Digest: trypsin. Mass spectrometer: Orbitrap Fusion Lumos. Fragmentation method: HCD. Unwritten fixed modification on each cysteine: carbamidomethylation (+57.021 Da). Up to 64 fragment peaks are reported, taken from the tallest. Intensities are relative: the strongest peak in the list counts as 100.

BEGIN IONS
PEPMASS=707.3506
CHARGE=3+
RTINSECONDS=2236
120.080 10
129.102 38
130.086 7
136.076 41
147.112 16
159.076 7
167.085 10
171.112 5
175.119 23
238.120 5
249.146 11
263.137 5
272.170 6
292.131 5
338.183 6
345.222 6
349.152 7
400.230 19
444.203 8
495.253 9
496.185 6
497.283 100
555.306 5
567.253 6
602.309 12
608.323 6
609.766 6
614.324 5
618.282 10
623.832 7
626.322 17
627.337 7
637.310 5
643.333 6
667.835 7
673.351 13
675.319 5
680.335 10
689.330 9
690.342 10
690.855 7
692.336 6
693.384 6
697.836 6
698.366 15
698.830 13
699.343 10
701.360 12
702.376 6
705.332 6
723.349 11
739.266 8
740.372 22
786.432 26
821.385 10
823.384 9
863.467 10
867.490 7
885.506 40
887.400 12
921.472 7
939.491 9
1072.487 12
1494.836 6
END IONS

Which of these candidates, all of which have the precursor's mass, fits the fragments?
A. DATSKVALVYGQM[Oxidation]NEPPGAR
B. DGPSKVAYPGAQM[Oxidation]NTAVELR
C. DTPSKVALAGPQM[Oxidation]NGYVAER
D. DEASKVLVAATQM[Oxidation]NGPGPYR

DATSKVALVYGQM[Oxidation]NEPPGAR, option A.

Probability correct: 99%
What each peak is: y5 = 497.283, imm(Y) = 136.076, b9 = 885.506, b8 = 786.432, y1 = 175.119, y7 = 740.372, y4 = 400.230, y6 = 626.322, b7 = 673.351, parent-H2O³⁺ = 701.360, b6 = 602.309, y10 = 1072.487, y8 = 887.400, y7-NH3 = 723.349, y5²⁺ = 249.146, y11²⁺ = 618.282, y8²⁺ = 444.203, internal YGQ = 349.152, b13²⁺ = 690.855, a2 = 159.076, b9-H2O = 867.490, internal YGQM[Oxidation] = 496.185, y11-NH3²⁺ = 609.766, y6-H2O = 608.323, internal VA = 171.112, internal VY = 263.137